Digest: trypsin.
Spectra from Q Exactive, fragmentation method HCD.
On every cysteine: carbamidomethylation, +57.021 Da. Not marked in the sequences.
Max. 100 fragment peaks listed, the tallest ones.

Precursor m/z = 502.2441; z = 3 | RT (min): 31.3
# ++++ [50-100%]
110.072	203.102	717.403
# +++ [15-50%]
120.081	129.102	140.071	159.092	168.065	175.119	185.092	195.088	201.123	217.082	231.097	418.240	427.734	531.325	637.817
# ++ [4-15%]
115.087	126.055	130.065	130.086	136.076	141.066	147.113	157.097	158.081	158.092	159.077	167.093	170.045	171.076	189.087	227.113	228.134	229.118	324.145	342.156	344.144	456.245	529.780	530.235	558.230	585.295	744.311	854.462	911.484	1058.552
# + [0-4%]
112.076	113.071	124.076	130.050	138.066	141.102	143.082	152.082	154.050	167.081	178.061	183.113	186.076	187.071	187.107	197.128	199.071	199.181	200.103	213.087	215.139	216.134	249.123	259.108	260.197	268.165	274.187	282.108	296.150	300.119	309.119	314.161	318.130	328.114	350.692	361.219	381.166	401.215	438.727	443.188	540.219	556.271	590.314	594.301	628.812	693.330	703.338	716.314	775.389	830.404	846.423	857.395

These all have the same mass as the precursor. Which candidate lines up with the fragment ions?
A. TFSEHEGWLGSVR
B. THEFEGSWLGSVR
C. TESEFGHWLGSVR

The answer is C. b and y ions matched to peaks: 9 for A, 6 for B and 16 for C.

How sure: confident, 99%
Ions assigned:
175.119,y1 +R
274.187,y2 +V
361.219,y3 +S
418.240,y4 +G
531.325,y5 +L
717.403,y6 +W
854.462,y7 +H
427.734,y7++
911.484,y8 +G
456.245,y8++
1058.552,y9 +F
529.780,y9++
594.301,y10++ +E
637.817,y11++ +S
231.097,b2 +TE
318.130,b3 +S
158.092,y1-NH3
401.215,y4-NH3
350.692,y6-NH3++
585.295,y10-H2O++
628.812,y11-H2O++
693.330,y12-H2O++
213.087,b2-H2O
300.119,b3-H2O
203.102,a2
167.093,int GH-CO
187.107,int SV
189.087,int ES-CO
195.088,int GH
199.071,int ES-H2O
217.082,int ES
296.150,int HW-CO
324.145,int HW
342.156,int FGH
381.166,int GHW
110.072,immonium H
120.081,immonium F
159.092,immonium W